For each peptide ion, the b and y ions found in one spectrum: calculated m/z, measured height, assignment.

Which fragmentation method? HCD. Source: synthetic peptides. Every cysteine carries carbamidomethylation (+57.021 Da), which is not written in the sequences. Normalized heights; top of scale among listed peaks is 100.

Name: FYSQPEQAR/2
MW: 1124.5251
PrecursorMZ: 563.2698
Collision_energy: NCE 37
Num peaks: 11
175.119 12 y1
246.156 4 y2
300.659 7 y5 2+
311.139 20 b2
374.215 13 y3
398.171 3 b3
503.257 5 y4
600.310 100 y5
728.369 10 y6
815.401 80 y7
978.464 9 y8

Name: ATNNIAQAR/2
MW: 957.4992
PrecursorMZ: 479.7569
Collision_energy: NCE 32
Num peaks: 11
173.092 8 b2
175.119 39 y1
246.156 11 y2
374.215 22 y3
401.178 6 b4
444.238 5 y8 2+
445.252 100 y4
514.262 4 b5
558.336 31 y5
672.379 30 y6
786.422 49 y7

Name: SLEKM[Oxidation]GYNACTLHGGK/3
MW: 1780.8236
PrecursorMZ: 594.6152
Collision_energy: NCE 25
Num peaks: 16
201.123 36 b2
261.156 18 y3
398.215 18 y4
422.211 18 y8 2+
470.216 18 b8 2+
479.232 18 y9 2+
505.734 27 b9 2+
589.275 100 y11 2+
612.346 45 y6
662.792 18 y12 2+
726.840 27 y13 2+
761.345 18 b13 2+
772.377 55 y7
791.361 82 y14 2+
825.381 18 b7
843.414 36 y8

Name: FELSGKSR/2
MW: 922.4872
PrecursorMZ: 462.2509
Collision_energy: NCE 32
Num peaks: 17
175.119 57 y1
224.137 2 y4 2+
262.151 9 y2
267.653 12 y5 2+
277.118 67 b2
324.195 21 y6 2+
375.195 3 b7 2+
388.717 8 y7 2+
390.202 3 b3
390.246 6 y3
447.267 27 y4
534.256 3 b5
534.299 82 y5
647.383 100 y6
662.351 6 b6
749.383 18 b7
776.426 24 y7

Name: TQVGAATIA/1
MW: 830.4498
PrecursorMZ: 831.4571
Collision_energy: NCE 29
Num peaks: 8
230.114 100 b2
329.182 48 b3
386.203 26 b4
457.241 40 b5
528.278 39 b6
602.351 12 y7
629.325 41 b7
742.409 20 b8

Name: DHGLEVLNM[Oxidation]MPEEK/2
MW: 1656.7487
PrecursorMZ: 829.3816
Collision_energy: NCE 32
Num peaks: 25
147.113 6 y1
253.093 100 b2
276.155 17 y2
310.115 50 b3
423.199 21 b4
439.722 2 b8 2+
502.251 67 y4
504.230 2 y8 2+
513.240 4 b9 2+
552.241 29 b5
633.291 17 y5
651.310 22 b6
764.394 11 b7
771.868 8 y13 2+
780.327 9 y6
878.437 7 b8
894.370 14 y7
1007.454 17 y8
1025.472 10 b9
1106.522 10 y9
1156.513 8 b10
1235.565 14 y10
1348.649 6 y11
1382.608 2 b12
1405.670 20 y12

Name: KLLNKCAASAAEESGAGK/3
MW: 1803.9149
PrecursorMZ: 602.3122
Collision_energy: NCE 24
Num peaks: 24
147.113 20 y1
204.134 12 y2
355.270 17 b3
374.677 12 y8 2+
414.742 25 b7 2+
419.225 18 y5
450.260 20 b8 2+
469.313 13 b4
493.776 27 b9 2+
529.295 40 b10 2+
548.267 31 y6
564.813 50 b11 2+
604.764 13 y13 2+
629.335 29 b12 2+
677.310 68 y7
693.856 16 b13 2+
725.833 26 y15 2+
748.347 89 y8
782.375 100 y16 2+
819.384 50 y9
838.917 70 y17 2+
906.416 70 y10
977.453 21 y11
1048.491 13 y12

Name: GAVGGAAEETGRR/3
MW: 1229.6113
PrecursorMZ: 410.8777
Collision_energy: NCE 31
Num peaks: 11
129.066 4 b2
175.119 5 y1
228.134 2 b3
245.148 2 y4 2+
309.670 2 y5 2+
409.709 3 y7 2+
445.228 4 y8 2+
473.739 17 y9 2+
489.289 1 y4
502.249 100 y10 2+
551.784 23 y11 2+

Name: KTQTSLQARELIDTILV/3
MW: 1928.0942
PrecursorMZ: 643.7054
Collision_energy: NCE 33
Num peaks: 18
118.086 20 y1
230.150 2 b2
231.170 57 y2
358.208 1 b3
459.256 1 b4
546.288 2 b5
572.309 4 b10 2+
628.852 16 b11 2+
659.372 2 b6
685.394 21 b12 2+
735.930 1 y13 2+
742.907 49 b13 2+
787.431 2 b7
793.431 100 b14 2+
849.973 37 b15 2+
850.483 36 y15 2+
906.515 5 b16 2+
1256.696 1 b11

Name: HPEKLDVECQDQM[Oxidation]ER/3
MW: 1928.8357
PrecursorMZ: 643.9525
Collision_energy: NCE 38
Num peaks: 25
175.119 71 y1
235.119 100 b2
304.162 33 y2
360.687 36 b6 2+
364.162 17 b3
410.222 13 b7 2+
451.197 25 y3
474.743 6 b8 2+
491.689 8 y7 2+
492.257 5 b4
579.255 57 y4
605.341 14 b5
676.301 8 b11 2+
694.282 64 y5
720.367 29 b6
740.330 10 b12 2+
819.436 12 b7
822.341 40 y6
896.896 4 y14 2+
948.479 8 b8
982.372 43 y7
1111.414 14 y8
1210.483 7 y9
1325.510 7 y10
1438.594 5 y11